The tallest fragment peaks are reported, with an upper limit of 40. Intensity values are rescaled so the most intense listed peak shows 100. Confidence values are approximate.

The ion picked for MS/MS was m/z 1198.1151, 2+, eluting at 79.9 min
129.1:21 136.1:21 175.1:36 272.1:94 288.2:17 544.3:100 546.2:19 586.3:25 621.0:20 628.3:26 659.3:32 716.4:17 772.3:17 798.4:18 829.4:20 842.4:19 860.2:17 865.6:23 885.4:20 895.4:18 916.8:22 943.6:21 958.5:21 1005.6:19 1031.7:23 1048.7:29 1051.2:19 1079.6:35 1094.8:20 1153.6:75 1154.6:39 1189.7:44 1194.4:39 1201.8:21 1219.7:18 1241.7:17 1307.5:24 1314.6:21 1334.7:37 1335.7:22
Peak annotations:
544.3: y5
659.3: y6 +D
772.3: y7 +L
885.4: y8 +L
1079.6: y10 +GH
916.8: y18(2+)
1048.7: y20(2+) +YT
129.1: y1-H2O
1005.6: y9-NH3
546.2: b5-H2O
716.4: b7-H2O
829.4: b8-H2O
943.6: b9-H2O
272.1: a3
860.2: y17(2+) or b17-H2O(2+)
136.1: Imm-Y
Best candidate: EAVYTLGLNGGQLGHLLDPNGEK
ID confidence: 90%
Elemental formula: C105H167N29O35 | Bonds covered: 7 of 22 | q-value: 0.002 | Species: Mus musculus | Observed mass: 2394.216 Da

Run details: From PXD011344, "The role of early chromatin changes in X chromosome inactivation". Derived from Mus musculus. Sample conditions: strain: TX1072 female embryonic stem cell line or derived clone; material: embryonic stem cell nuclear extract; extract: anti-FLAG immunoprecipitation, on-bead digest. The peptides result from digestion with trypsin. Fragmentation: HCD; instrument: Orbitrap Fusion. Fragment masses are of low resolution, good to about 0.5 m/z.